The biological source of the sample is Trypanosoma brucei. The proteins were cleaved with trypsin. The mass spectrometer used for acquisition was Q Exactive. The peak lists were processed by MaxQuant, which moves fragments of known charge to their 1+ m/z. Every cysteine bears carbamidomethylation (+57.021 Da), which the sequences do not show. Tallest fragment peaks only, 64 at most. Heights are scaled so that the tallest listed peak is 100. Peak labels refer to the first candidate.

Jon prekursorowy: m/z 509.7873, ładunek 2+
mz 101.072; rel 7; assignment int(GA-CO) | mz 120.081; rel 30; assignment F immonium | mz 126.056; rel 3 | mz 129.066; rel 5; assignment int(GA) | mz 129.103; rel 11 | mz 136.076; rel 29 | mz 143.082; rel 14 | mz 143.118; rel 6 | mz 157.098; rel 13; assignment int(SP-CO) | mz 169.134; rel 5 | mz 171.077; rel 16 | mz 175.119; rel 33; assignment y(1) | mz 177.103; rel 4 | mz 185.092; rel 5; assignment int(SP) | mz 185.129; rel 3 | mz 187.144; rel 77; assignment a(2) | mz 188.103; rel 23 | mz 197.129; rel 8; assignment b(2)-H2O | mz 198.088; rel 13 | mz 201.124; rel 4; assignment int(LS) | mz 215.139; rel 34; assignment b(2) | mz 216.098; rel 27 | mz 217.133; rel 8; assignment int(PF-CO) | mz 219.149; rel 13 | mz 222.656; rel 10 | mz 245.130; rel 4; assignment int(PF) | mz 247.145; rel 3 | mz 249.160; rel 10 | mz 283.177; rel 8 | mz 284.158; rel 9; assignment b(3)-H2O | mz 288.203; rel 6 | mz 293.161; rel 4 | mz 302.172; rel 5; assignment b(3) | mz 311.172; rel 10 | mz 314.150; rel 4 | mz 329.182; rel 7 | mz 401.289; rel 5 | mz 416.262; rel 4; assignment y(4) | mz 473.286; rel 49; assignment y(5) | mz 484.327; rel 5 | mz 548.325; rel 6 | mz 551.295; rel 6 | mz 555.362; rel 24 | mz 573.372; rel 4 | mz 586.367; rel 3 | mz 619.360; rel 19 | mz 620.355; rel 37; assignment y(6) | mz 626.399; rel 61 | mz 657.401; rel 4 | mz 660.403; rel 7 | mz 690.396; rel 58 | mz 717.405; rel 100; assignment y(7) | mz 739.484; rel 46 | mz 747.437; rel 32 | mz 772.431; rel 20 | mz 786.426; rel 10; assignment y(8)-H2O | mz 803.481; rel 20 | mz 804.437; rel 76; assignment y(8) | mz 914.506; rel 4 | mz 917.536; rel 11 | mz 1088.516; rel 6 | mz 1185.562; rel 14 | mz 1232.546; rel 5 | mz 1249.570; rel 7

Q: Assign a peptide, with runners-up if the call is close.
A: TLSPFGAVAR
Estimated confidence: 0.99
Lower-ranked matches: none

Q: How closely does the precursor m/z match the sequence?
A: Theoretical m/z 509.7876; mass error -0.7 ppm.

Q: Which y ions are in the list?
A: y1, y4, y5, y6, y7 and y8.

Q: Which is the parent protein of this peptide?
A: Protein kinase, putative (Tb11.01.5650, Q382D0), residues 263 to 272.